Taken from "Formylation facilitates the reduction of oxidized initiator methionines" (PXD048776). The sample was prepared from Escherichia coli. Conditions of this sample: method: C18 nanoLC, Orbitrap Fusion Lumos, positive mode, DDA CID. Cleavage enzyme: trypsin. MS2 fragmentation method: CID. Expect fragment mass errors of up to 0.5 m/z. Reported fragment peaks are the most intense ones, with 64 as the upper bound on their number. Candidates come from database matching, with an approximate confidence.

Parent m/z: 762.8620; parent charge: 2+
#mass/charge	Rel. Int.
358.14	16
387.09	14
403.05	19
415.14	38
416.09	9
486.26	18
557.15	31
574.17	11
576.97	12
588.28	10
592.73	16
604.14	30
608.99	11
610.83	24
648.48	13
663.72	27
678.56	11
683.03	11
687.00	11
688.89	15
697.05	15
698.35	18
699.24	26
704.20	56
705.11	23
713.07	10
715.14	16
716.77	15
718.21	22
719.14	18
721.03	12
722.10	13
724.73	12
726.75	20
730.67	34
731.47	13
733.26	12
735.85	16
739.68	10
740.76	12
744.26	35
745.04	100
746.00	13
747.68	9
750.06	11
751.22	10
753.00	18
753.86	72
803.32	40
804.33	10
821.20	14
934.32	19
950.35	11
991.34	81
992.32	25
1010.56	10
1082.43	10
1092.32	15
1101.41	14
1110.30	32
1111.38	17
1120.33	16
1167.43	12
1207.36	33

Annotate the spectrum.
991.34 (y_11), 753.86 (precursor-H2O++), 704.20 (y_8), 803.32 (y_9), 415.14 (y_5), 1207.36 (y_13), 1110.30 (b_11), 557.15 (y_7), 604.14 (y_13++), 992.32 (y_11 isotope), 705.11 (y_8 isotope), 934.32 (y_10), 486.26 (y_6), 1111.38 (b_11 isotope), 1120.33 (y_12), 358.14 (y_4), 1092.32 (b_11-H2O), 387.09 (b_4-H2O), 821.20 (b_8), 722.10 (b_7), 1167.43 (b_12), 950.35 (b_9-H2O), 804.33 (y_9 isotope), 1082.43 (a_11), 416.09 (y_5 isotope)

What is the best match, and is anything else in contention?
FGISEGMVM[Oxidation]AAGPGGK - 99%

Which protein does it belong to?
Methionine--tRNA ligase (metG, Q8X7E7), residues 644 to 659.

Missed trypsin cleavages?
No missed cleavages.

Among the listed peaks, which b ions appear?
b7, b8, b11 and b12.